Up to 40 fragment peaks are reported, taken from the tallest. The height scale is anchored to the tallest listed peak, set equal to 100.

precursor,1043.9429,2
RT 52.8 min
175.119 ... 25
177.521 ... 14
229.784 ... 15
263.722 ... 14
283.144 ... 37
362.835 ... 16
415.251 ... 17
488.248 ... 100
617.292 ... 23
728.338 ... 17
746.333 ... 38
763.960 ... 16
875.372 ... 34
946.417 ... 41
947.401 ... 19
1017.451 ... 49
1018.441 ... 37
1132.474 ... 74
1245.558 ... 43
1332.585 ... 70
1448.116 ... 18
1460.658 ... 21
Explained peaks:
175.119 → y1
283.144 → a2
488.248 → y4
617.292 → y5
746.333 → y6
875.372 → y7
946.417 → y8
1017.451 → y9
1132.474 → y10
1245.558 → y11
1332.585 → y12
1460.658 → y13
Plausible peptides:
1) YFDNSQSLDAAEEEPSER (99%)
PTMs: none
Formula: C87H127N23O37
Error: -2.4 ppm
Source protein: Isoform 2 of Tetratricopeptide repeat protein 17 (TTC17, Q96AE7-2)
Protein positions: 767-784
Taxon: Homo sapiens
Order not shown by the fragments: Y1-S5, P15-E17

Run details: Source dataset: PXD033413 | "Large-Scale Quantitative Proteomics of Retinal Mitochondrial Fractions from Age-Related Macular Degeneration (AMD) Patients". This sample is of Homo sapiens origin. Enzyme: trypsin. Spectra from Orbitrap Fusion Lumos.